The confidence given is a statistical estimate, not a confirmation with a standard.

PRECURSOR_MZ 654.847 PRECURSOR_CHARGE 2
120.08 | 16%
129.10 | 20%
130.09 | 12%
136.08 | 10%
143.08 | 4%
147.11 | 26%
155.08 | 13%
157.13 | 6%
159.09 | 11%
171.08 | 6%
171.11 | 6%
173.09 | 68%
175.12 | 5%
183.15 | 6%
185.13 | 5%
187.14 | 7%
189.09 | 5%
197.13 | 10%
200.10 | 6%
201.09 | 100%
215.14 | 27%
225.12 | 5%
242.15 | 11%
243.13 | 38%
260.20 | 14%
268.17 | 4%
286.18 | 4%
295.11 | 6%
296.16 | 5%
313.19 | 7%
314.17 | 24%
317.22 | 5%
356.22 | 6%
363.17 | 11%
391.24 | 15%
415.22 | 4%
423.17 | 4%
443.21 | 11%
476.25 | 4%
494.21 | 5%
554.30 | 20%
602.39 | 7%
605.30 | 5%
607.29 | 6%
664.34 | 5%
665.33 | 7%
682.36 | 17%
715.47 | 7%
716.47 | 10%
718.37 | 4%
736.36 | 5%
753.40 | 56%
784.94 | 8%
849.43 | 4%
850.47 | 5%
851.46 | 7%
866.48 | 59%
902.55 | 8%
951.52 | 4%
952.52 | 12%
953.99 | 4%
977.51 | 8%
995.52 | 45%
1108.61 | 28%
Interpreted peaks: {"147.11": "y1 +K", "260.20": "y2 +L", "391.24": "y3 +M", "554.30": "y4 +Y", "682.36": "y5 +Q", "753.40": "y6 +A", "866.48": "y7 +L", "995.52": "y8 +E", "1108.61": "y9 +L", "201.09": "b2 +AE", "314.17": "b3 +L", "443.21": "b4 +E", "129.10": "y1-H2O", "130.09": "y1-NH3", "665.33": "y5-NH3", "977.51": "y8-H2O", "296.16": "b3-H2O", "173.09": "a2", "286.18": "a3", "415.22": "a4", "157.13": "int. LA-CO", "185.13": "int. LA", "200.10": "int. AQ", "215.14": "int. EL-CO", "225.12": "int. EL-H2O", "243.13": "int. EL", "295.11": "int. YM", "313.19": "int. LAQ", "356.22": "int. LEL", "363.17": "int. AQY", "423.17": "int. QYM", "476.25": "int. LAQY", "494.21": "int. AQYM", "136.08": "imm. Y"}
Shortlist:
1. AELELAQYMLK | 0.99
Modifications: none | Theoretical neutral mass: 1307.6795 Da | Matched intensity: 77% | Cleavages seen: 9 of 10 | Precursor neutral mass: 1307.679 Da | Residues whose order the peaks leave open: A1-E2
Probably mixed in: LGAITASVFEGLK (2+, m/z 653.37): b2 171.11, b3 242.15, y3 317.22, y8 850.47, y9 951.52

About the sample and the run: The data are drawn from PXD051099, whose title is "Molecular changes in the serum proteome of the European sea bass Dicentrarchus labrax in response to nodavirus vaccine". The sample originates from Dicentrarchus labrax. The sample: material: blood serum. The proteins had been digested by trypsin. Instrument | Orbitrap Exploris 480.